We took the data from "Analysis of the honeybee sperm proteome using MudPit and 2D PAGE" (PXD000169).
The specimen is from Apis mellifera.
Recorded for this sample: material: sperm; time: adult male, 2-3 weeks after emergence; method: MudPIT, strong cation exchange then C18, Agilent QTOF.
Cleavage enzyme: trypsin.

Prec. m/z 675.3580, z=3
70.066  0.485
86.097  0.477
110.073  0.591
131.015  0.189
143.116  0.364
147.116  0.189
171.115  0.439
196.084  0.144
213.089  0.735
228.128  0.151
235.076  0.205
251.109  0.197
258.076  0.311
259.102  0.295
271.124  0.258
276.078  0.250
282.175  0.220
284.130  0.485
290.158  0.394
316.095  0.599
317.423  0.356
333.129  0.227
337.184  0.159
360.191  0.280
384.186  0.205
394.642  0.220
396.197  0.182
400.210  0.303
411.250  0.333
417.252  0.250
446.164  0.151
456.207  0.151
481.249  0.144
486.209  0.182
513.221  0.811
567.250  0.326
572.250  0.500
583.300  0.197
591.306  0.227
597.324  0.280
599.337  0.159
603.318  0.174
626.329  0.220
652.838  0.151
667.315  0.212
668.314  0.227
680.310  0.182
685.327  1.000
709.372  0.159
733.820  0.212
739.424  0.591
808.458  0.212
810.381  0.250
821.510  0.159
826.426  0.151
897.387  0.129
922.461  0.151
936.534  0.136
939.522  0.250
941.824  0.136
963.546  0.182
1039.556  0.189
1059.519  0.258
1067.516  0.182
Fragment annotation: y1 147.116; y4 513.221; y5 626.329; y6 739.424; y7 826.426; y8 939.522; b3 333.129; y7-H2O 808.458; y12-NH3²⁺ 652.838; y13-NH3²⁺ 709.372; b3-NH3 316.095; b5-NH3 486.209; b6-H2O 572.250; b7-H2O 685.327; b9-H2O 897.387; b10-CH4SO 922.461; b11-H2O 1067.516; int. PDA 284.130; immonium P 70.066; immonium L/I 86.097; immonium H 110.073
Proposed peptides:
- QM[Oxidation]GIGSIPDAVLSLLDNHK, probability 80%